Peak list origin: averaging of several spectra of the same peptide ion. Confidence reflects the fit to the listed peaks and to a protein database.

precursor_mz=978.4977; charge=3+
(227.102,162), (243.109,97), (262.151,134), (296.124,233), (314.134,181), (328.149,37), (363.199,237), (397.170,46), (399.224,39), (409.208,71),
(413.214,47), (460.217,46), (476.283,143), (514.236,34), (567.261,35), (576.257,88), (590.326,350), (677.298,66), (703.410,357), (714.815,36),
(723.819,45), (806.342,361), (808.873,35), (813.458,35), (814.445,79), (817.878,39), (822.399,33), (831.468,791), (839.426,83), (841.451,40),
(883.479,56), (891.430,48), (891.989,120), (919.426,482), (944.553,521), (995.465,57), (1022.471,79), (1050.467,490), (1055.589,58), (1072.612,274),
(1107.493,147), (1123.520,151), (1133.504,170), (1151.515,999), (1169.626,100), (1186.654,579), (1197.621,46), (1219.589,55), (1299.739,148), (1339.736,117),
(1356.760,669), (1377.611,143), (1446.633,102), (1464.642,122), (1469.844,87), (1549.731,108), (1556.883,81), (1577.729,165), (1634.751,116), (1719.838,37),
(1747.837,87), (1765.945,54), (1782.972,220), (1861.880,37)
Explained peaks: 262.151 = y2 | 363.199 = y3 | 476.283 = y4 | 590.326 = y5 | 703.410 = y6 | 831.468 = y7 | 944.553 = y8 | 1072.612 = y9 | 1186.654 = y10 | 1299.739 = y11 | 1356.760 = y12 | 1469.844 = y13 | 1556.883 = y14 | 1782.972 = y16 | 891.989 = y16++ | 514.236 = b4 | 677.298 = b5 | 806.342 = b6 | 919.426 = b7 | 460.217 = b7++ | 1050.467 = b8 | 1151.515 = b9 | 576.257 = b9++ | 1377.611 = b11 | 1464.642 = b12 | 1577.729 = b13 | 1634.751 = b14 | 817.878 = b14++ | 1747.837 = b15 | 1861.880 = b16 | 995.465 = b17++ | 813.458 = y7-H2O | 814.445 = y7-NH3 | 1055.589 = y9-NH3 | 1169.626 = y10-NH3 | 1339.736 = y12-NH3 | 1765.945 = y16-NH3 | 883.479 = y16-NH3++ | 1133.504 = b9-H2O | 567.261 = b9-H2O++ | 1446.633 = b12-H2O | 723.819 = b12-H2O++ | 808.873 = b14-H2O++ | 891.430 = a7 | 1022.471 = a8 | 1123.520 = a9 | 1549.731 = a13 | 1719.838 = a15 | 227.102 = internal PE | 243.109 = internal NQ | 296.124 = internal PES-H2O | 314.134 = internal PES | 328.149 = internal TPE | 413.214 = internal GLNQ
Suggested sequence: NRENYEIMTPESIGLNQIQLNLTSR - 0.99
Elemental formula: C124H205N37O43S; Backbone bonds with an ion: 19 of 24; Source protein: 2-isopropylmalate synthase (leuA, P09151); Location: 307-331; Species: Escherichia coli; Stretches of unproven order: N1-N4, P10-E11, S24-R25

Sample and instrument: Sample origin: Escherichia coli. Fragmentation was carried out by HCD.